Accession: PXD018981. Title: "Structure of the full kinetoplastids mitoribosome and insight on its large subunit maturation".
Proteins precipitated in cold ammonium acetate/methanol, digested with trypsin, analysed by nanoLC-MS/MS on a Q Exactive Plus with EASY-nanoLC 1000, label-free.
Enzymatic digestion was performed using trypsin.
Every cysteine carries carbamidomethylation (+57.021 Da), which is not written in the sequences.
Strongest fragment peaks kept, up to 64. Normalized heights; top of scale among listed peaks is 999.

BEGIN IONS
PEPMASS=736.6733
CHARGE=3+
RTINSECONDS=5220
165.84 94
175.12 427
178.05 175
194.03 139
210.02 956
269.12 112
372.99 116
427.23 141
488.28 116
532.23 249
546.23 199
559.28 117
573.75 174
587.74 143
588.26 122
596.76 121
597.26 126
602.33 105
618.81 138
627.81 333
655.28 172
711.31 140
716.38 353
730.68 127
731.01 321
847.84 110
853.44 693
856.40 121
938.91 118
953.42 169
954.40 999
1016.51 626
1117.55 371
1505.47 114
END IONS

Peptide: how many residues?
Length: 16 residues.

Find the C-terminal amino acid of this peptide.
Arginine [R].

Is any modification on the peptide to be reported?
No, none to report.

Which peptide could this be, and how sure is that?
ERDFYQDHTYHNQWIR
Certainty: 99%

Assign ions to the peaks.
175.12  y(1)
602.33  y(4)
716.38  y(5)
853.44  y(6)
427.23  y(6) 2+
1016.51  y(7)
1117.55  y(8)
559.28  y(8) 2+
627.81  y(9) 2+
711.31  b(5)
954.40  b(7)
546.23  b(8) 2+
596.76  b(9) 2+
618.81  y(9)-H2O 2+
953.42  y(14)-NH3 2+
269.12  b(2)-NH3
587.74  b(9)-H2O 2+
730.68  parent-H2O 3+
731.01  parent-NH3 3+
597.26  b(9) 2+ M+1

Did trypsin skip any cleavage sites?
Count: 1. Location: after R2.